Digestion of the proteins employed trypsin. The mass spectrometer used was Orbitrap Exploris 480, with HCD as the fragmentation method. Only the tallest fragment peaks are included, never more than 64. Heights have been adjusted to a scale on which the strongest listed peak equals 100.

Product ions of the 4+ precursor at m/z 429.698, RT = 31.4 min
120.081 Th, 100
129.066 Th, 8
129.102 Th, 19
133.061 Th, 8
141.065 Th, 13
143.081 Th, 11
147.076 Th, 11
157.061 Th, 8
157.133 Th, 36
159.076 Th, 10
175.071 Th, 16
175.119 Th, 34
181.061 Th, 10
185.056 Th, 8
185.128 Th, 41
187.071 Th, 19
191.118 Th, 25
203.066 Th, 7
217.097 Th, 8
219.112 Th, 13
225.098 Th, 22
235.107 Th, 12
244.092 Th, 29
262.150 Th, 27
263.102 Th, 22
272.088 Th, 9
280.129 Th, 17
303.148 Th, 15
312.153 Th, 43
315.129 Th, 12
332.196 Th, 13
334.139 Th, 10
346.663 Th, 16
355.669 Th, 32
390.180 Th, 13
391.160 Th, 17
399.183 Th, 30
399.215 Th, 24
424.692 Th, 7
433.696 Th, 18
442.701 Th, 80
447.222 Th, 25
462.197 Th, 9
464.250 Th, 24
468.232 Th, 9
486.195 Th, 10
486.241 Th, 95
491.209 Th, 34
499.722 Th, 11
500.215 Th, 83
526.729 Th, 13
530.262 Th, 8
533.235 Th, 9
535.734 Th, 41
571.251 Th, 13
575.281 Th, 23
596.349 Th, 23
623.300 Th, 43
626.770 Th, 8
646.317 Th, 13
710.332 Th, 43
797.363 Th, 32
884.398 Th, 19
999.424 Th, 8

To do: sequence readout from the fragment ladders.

From precursor m/z 429.698 and charge 4+, the neutral mass comes to 1714.763 Da.

y ladder, read from the C-terminal end, beginning with water plus a proton (19.018):
y1 175.119: +156.101 = R
y2 262.150: +87.031 = S
y4 486.241: +224.091 = a gap consistent with H + S
y5 623.300: +137.059 = H
y6 710.332: +87.032 = S
y7 797.363: +87.031 = S
y8 884.398: +87.035 = S
y9 999.424: +115.026 = tentatively D
The gap from the last y ion to the whole peptide (MH+) is 716.35, which corresponds to a gap (residues unknown)

Starting from a proton (1.007), the b series reads from the N-terminus:
b2 185.128: +184.121 = a gap consistent with A + L/I
b3 332.196: +147.068 = F
b4 447.222: +115.026 = D
b5 575.281: +128.059 = Q
b6 646.317: +71.036 = A

The complement of y 999.424 lies 71.04 from b 646.317: A

That gives [184.121]FDQAA[115.026]SSSH[224.091]SR; these steps do not settle the rest.

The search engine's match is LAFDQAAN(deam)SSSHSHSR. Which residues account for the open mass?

The gap of 184.121 is LA, calculated 184.121.
The gap of 115.026 is N(deam), calculated 115.027.
The gap of 224.091 is SH, calculated 224.091.
Whole peptide: calculated 1714.766 Da, measured 1714.763.

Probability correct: 99%
Marked peaks: imm. F (120.081) | internal AA (143.081) | internal SS-28 (147.076) | internal SS-18 (157.061) | a2 (157.133) | internal AN(deam)-28 (159.076) | internal SS (175.071) | y1 (175.119) | internal N(deam)S-18 (185.056) | b2 (185.128) | internal AN(deam) (187.071) | internal AF-28 (191.118) | internal N(deam)S (203.066) | internal AF (219.112) | internal SH (225.098) | internal FD-28 (235.107) | internal DQ (244.092) | y2 (262.150) | internal FD (263.102) | y5-18^2 (303.148) | y5^2 (312.153) | internal DQA (315.129) | b3 (332.196) | internal AFD (334.139) | y6-18^2 (346.663) | y6^2 (355.669) | y7-18^2 (390.180) | internal FDQ (391.160) | y7^2 (399.183) | y8-18^2 (433.696) | y8^2 (442.701) | b4 (447.222) | y13^3 (462.197) | y4-18 (468.232) | y4 (486.241) | y9-18^2 (491.209) | y9^2 (500.215) | y10-18^2 (526.729) | y10^2 (535.734) | y11^2 (571.251) | b5 (575.281) | y5 (623.300) | y12-17^2 (626.770) | b6 (646.317) | y6 (710.332) | y7 (797.363) | y8 (884.398) | y9 (999.424)